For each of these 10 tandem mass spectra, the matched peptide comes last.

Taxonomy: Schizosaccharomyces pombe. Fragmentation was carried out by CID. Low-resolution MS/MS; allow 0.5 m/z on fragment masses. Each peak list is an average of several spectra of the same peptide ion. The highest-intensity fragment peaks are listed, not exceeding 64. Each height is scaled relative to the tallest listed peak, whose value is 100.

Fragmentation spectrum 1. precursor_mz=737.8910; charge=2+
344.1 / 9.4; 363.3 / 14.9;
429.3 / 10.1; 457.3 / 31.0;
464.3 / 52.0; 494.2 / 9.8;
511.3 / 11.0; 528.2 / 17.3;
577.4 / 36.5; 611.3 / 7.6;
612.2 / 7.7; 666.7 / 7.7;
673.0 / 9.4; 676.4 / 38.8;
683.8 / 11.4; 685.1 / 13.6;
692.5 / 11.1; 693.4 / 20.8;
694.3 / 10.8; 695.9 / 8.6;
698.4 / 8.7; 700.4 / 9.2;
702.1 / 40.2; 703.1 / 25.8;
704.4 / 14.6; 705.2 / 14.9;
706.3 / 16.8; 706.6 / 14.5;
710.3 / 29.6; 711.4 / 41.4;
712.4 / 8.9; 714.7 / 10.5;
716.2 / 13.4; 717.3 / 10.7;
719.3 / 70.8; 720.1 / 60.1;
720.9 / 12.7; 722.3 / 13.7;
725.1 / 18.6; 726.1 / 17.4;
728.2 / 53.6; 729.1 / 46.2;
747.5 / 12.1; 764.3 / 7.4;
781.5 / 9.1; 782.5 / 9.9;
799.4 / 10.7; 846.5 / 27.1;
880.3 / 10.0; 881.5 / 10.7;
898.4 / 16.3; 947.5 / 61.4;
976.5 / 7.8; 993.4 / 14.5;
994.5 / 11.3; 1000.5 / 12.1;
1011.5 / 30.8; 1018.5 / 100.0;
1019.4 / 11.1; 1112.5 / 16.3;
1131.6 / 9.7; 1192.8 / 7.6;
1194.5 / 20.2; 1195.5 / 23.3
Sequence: DNNLATVAVITTDK
ID confidence: high, 99%
Marked peaks: {"344.1": "b3", "457.3": "b4", "464.3": "y4", "528.2": "b5", "577.4": "y5", "611.3": "b6-H2O", "612.2": "b6-NH3", "676.4": "y6", "710.3": "b7-H2O", "747.5": "y7", "799.4": "b8", "846.5": "y8", "898.4": "b9", "947.5": "y9", "993.4": "b10-H2O", "1000.5": "y10-H2O", "1011.5": "b10", "1018.5": "y10", "1019.4": "y10 isotope", "1112.5": "b11", "1131.6": "y11", "1195.5": "b12-H2O"}

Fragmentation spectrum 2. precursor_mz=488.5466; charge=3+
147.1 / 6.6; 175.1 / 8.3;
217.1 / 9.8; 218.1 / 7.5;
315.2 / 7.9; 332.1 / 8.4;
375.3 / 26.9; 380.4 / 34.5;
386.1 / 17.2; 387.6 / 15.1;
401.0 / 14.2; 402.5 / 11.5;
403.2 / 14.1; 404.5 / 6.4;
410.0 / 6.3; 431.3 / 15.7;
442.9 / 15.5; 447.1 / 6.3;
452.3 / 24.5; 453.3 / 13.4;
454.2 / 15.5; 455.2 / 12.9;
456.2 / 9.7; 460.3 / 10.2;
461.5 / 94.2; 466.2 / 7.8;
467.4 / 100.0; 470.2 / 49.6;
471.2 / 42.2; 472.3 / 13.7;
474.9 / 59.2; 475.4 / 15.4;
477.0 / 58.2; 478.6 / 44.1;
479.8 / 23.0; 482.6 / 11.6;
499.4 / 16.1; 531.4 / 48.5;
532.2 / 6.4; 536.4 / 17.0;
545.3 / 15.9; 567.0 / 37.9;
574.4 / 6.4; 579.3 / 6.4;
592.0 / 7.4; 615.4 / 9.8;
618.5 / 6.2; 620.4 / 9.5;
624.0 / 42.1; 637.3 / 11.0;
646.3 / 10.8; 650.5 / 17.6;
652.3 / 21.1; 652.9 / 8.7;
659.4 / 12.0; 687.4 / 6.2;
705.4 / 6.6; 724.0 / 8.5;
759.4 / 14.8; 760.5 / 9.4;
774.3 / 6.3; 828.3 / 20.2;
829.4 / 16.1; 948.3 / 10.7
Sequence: C[Carbamidomethyl]GNAISSHM[Oxidation]DIDK
ID confidence: high, 99%
Marked peaks: {"147.1": "y1", "315.2": "b3-NH3", "332.1": "b3", "375.3": "y3", "386.1": "b4-NH3", "387.6": "y6++", "403.2": "b4", "431.3": "y7++", "474.9": "y8++", "482.6": "parent-H2O+++", "531.4": "y9++", "536.4": "b10-H2O++", "545.3": "b10++", "567.0": "y10++", "624.0": "y11++", "637.3": "y5", "650.5": "b12-H2O++", "652.3": "y12++", "659.4": "b12++", "774.3": "y6", "948.3": "y8"}

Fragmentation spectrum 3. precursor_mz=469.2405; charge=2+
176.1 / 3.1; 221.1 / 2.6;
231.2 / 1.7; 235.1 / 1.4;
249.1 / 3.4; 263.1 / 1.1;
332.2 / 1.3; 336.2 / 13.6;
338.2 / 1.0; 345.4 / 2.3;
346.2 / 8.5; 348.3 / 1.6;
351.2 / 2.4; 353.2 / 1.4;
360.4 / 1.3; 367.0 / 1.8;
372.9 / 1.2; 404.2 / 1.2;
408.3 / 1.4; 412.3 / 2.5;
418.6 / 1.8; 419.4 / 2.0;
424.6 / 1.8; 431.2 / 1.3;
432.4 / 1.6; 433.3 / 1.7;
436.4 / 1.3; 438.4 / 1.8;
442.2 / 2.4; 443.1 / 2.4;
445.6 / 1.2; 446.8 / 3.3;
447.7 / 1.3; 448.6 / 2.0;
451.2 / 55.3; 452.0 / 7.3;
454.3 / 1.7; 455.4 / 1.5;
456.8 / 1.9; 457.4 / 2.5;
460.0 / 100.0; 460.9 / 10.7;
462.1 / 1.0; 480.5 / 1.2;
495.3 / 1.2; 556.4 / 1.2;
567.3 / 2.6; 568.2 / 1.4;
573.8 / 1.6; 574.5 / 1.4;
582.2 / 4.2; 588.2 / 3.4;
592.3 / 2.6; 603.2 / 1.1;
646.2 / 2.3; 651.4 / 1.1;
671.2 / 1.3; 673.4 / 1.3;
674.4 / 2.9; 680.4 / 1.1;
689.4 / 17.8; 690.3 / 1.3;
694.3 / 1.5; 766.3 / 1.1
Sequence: FTTELGNR
ID confidence: fairly high, 85%
Also possible: other - very low, 15%
Marked peaks: {"221.1": "a2", "249.1": "b2", "336.2": "y6-H2O++", "345.4": "y6++", "346.2": "y3", "442.2": "y4-NH3", "451.2": "a4", "460.0": "parent-H2O++", "588.2": "y5", "592.3": "b5", "689.4": "y6", "690.3": "y6 isotope"}

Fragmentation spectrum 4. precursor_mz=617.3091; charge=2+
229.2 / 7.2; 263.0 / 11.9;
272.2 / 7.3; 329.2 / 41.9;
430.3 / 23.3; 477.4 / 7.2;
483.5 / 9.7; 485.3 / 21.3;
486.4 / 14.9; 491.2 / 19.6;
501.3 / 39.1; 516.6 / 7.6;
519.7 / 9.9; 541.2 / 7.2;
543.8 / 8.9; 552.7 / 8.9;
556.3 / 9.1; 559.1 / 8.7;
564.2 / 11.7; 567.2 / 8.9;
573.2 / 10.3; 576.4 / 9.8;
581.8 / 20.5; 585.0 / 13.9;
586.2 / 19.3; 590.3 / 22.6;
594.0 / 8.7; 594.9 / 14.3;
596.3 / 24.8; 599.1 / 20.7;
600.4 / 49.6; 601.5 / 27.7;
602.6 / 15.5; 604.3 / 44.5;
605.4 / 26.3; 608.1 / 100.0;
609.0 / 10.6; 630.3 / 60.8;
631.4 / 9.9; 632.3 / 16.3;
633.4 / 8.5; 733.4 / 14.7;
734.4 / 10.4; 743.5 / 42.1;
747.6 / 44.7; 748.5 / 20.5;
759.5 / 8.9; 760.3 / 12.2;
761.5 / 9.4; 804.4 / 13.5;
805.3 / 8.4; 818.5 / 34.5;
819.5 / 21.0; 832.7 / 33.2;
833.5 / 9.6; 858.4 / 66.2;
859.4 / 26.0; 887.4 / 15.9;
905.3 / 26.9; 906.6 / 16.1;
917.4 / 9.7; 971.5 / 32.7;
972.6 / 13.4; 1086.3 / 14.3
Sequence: FDIDIEATGPR
ID confidence: high, 99%
Marked peaks: {"263.0": "b2", "272.2": "y2", "329.2": "y3", "430.3": "y4", "477.4": "y9-H2O++", "491.2": "b4", "501.3": "y5", "543.8": "y10++", "586.2": "b5-H2O", "604.3": "b5", "608.1": "parent-H2O++", "630.3": "y6", "631.4": "y6 isotope", "733.4": "b6", "743.5": "y7", "804.4": "b7", "805.3": "b7 isotope", "858.4": "y8", "859.4": "y8 isotope", "887.4": "b8-H2O", "905.3": "b8", "971.5": "y9", "972.6": "y9 isotope"}

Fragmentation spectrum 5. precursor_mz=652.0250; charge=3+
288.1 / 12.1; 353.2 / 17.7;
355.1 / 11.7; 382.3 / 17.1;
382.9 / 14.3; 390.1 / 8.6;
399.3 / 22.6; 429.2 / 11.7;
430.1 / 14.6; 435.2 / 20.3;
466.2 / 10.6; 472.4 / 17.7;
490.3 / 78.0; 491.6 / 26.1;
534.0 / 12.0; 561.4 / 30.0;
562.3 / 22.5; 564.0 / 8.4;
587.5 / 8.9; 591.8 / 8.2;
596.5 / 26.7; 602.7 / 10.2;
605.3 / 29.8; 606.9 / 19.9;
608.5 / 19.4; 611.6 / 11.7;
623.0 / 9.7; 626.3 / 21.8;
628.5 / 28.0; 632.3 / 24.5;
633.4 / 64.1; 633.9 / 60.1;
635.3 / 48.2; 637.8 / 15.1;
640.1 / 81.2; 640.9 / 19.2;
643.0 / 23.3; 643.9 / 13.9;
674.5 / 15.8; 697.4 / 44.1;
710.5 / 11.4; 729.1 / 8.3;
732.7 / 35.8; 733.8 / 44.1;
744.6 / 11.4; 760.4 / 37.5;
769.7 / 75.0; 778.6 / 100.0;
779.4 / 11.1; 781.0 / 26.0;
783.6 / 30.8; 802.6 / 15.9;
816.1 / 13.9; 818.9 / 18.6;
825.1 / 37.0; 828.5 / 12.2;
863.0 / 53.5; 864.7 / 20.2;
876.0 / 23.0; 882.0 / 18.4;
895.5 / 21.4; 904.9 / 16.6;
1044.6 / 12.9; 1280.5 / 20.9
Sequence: GAGNVPDVSLLEQLATTIR
ID confidence: high, 99%
Marked peaks: {"288.1": "y2", "382.3": "b5-NH3", "399.3": "b5 or b9++", "472.4": "y4-H2O", "490.3": "y4", "561.4": "y5", "623.0": "y11++", "674.5": "y6", "697.4": "b14++", "710.5": "b8", "732.7": "b15++", "778.6": "y14++", "783.6": "b16++", "802.6": "y7", "825.1": "b17-H2O++", "1044.6": "y9", "1280.5": "b13"}

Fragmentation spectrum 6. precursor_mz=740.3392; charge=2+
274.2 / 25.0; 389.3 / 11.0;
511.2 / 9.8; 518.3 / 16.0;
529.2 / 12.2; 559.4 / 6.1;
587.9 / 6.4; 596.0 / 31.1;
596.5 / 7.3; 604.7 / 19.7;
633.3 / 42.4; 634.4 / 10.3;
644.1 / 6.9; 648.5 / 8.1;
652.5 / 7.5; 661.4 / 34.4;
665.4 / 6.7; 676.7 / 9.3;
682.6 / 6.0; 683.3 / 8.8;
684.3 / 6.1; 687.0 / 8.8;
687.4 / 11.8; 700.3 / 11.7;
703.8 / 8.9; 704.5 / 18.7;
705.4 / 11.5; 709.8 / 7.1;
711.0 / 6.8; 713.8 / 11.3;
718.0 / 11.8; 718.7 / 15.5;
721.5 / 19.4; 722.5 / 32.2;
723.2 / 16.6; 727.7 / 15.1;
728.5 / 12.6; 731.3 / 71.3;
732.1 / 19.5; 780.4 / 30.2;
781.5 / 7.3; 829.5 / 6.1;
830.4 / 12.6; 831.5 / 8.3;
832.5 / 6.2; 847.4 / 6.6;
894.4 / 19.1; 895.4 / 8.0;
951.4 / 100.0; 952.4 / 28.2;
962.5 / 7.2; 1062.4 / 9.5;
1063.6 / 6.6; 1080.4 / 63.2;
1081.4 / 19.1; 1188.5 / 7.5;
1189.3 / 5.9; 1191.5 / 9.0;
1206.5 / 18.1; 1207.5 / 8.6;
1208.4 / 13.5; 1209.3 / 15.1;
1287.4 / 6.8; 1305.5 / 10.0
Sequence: ASIQEGNFDEDVR
ID confidence: high, 99%
Marked peaks: {"274.2": "y2", "389.3": "y3", "511.2": "b5-H2O", "518.3": "y4", "529.2": "b5", "596.0": "y10-H2O++", "604.7": "y10++", "633.3": "y5", "634.4": "y5 isotope", "652.5": "y11-H2O++", "661.4": "y11++", "683.3": "b7-NH3", "700.3": "b7", "731.3": "parent-H2O++", "780.4": "y6", "781.5": "y6 isotope", "829.5": "b8-H2O", "830.4": "b8-NH3", "831.5": "b8-NH3 isotope", "847.4": "b8", "894.4": "y7", "895.4": "y7 isotope", "951.4": "y8", "952.4": "y8 isotope", "962.5": "b9", "1080.4": "y9", "1081.4": "y9 isotope", "1188.5": "b11-H2O", "1189.3": "b11-H2O isotope", "1191.5": "y10-NH3", "1206.5": "b11", "1207.5": "b11 isotope", "1208.4": "y10", "1305.5": "b12"}

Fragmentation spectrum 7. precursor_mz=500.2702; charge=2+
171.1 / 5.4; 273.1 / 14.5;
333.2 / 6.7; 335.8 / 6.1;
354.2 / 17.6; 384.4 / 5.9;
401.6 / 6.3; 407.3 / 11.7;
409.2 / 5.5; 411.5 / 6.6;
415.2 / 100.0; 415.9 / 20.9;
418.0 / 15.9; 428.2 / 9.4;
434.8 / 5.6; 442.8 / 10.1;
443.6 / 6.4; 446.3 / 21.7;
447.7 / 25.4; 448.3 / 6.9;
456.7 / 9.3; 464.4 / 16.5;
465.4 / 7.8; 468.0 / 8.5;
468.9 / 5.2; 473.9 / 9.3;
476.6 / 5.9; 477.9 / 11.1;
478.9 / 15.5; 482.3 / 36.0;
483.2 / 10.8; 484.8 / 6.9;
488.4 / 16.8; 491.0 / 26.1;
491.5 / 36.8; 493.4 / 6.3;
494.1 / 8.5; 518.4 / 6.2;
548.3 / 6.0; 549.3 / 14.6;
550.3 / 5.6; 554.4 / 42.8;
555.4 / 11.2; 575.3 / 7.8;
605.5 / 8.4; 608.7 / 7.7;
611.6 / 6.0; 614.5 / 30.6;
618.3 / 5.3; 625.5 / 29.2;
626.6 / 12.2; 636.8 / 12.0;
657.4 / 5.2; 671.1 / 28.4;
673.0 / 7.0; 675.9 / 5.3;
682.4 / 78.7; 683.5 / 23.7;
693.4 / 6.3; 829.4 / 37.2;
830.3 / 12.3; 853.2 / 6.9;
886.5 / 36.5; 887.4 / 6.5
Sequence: IGFGAFM[Oxidation]LK
ID confidence: high, 99%
Marked peaks: {"171.1": "b2", "407.3": "y3", "415.2": "y7++", "428.2": "b5-H2O", "446.3": "b5", "491.5": "parent-H2O++", "554.4": "y4", "555.4": "y4 isotope", "575.3": "b6-H2O", "625.5": "y5", "626.6": "y5 isotope", "682.4": "y6", "683.5": "y6 isotope", "829.4": "y7", "830.3": "y7 isotope", "886.5": "y8", "887.4": "y8 isotope"}

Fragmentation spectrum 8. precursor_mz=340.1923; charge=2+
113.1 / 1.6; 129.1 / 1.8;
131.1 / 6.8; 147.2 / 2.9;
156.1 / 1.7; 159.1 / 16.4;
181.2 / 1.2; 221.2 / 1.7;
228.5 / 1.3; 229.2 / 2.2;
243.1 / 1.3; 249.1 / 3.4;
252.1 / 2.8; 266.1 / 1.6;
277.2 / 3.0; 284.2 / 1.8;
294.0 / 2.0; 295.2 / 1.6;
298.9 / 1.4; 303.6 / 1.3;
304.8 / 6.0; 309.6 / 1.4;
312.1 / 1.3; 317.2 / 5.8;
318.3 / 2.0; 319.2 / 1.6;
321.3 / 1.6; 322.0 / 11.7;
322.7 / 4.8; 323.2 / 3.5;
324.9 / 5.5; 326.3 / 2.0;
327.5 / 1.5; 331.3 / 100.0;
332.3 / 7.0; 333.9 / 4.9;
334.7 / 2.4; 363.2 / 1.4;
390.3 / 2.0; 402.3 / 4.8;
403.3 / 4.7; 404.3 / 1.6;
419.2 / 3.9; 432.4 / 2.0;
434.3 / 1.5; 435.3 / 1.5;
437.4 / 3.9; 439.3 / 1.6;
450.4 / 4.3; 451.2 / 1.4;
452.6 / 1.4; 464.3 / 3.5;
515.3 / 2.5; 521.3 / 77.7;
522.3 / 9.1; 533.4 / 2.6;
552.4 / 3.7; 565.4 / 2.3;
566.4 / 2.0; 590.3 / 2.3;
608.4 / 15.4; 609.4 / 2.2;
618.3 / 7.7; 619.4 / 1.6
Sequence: ASGFGIK
ID confidence: high, 98%
Marked peaks: {"131.1": "a2", "147.2": "y1", "159.1": "b2", "317.2": "y3", "331.3": "parent-H2O++", "464.3": "y4", "515.3": "b6-H2O", "521.3": "y5", "522.3": "y5 isotope", "533.4": "b6", "590.3": "y6-H2O", "608.4": "y6", "609.4": "y6 isotope"}

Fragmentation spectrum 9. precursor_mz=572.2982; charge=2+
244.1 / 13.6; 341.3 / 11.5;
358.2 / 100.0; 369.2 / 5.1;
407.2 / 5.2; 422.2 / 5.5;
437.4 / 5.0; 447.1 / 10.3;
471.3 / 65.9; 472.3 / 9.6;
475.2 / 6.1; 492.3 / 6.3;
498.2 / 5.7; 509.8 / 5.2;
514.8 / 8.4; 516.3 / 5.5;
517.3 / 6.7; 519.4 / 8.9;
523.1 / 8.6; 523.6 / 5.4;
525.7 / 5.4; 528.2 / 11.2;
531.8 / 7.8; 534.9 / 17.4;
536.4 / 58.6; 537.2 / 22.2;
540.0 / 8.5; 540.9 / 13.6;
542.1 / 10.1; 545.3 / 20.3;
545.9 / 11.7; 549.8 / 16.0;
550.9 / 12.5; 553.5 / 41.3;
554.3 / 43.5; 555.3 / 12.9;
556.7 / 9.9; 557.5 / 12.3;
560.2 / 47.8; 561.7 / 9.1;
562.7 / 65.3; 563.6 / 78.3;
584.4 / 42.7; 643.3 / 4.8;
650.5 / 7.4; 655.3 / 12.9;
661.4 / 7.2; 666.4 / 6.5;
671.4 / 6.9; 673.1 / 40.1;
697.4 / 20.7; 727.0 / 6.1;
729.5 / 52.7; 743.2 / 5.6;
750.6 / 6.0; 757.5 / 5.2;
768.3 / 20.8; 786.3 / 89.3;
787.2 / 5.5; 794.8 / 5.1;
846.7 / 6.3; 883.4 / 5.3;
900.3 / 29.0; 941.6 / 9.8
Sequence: DSDELLINPK
ID confidence: high, 99%
Marked peaks: {"244.1": "y2", "358.2": "y3", "447.1": "b4", "471.3": "y4", "472.3": "y4 isotope", "514.8": "y9++", "560.2": "b5", "563.6": "parent-H2O++", "584.4": "y5", "655.3": "b6-H2O", "673.1": "b6", "697.4": "y6", "768.3": "b7-H2O", "786.3": "b7", "787.2": "b7 isotope", "883.4": "b8-NH3", "900.3": "b8", "941.6": "y8"}

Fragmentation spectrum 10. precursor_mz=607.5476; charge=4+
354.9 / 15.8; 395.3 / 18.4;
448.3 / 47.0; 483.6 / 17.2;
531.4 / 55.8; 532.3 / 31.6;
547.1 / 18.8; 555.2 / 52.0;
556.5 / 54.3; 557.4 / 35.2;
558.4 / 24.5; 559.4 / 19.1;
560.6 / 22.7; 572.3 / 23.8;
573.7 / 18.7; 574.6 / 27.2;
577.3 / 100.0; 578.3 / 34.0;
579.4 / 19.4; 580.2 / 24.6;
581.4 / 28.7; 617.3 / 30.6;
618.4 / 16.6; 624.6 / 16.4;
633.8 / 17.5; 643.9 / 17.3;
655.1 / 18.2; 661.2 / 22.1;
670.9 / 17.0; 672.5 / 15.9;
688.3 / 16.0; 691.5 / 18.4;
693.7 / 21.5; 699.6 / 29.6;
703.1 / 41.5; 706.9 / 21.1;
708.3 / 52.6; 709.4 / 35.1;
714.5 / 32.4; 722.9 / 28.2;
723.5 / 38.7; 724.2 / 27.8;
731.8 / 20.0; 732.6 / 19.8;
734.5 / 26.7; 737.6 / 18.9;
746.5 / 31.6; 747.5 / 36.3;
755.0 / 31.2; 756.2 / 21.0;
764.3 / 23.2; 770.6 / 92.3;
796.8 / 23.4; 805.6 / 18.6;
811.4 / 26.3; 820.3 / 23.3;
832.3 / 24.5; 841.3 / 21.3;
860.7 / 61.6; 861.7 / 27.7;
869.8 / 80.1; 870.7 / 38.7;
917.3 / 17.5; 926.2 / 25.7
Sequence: ARFNQATFSNEPVFAGLEDGRT
ID confidence: high, 99%
Marked peaks: {"395.3": "b7++", "448.3": "y4", "577.3": "y5", "578.3": "y5 isotope", "581.4": "y11++", "617.3": "b5", "633.8": "b11++", "688.3": "b6", "703.1": "y13++", "746.5": "y14++", "747.5": "y7", "805.6": "b14++", "841.3": "b15++", "869.8": "b16++", "926.2": "b17++"}